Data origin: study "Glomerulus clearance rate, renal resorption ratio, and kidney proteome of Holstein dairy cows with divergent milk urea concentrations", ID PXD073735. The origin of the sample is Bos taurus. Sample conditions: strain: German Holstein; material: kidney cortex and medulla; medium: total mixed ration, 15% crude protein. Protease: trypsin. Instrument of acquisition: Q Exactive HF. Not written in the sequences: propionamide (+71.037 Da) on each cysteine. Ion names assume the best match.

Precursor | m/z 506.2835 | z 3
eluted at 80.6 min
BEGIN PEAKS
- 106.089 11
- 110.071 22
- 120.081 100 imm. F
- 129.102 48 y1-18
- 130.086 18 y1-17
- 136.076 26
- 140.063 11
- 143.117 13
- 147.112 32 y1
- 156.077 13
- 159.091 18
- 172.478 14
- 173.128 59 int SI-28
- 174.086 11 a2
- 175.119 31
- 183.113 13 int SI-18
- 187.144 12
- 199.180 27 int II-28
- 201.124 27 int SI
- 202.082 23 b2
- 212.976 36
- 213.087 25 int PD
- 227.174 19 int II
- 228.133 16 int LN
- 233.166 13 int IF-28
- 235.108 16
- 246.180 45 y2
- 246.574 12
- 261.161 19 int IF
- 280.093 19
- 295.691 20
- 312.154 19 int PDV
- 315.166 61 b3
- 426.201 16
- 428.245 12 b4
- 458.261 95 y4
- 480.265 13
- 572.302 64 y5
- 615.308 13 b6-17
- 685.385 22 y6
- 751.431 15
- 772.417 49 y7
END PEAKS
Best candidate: NSIIFGISLNPDVK
Match confidence: almost certain, 99%
Mods: none; Chemical formula: C69H113N17O21; Matched intensity: 72%; Backbone bonds with an ion: 9 of 13; Organism: Bos taurus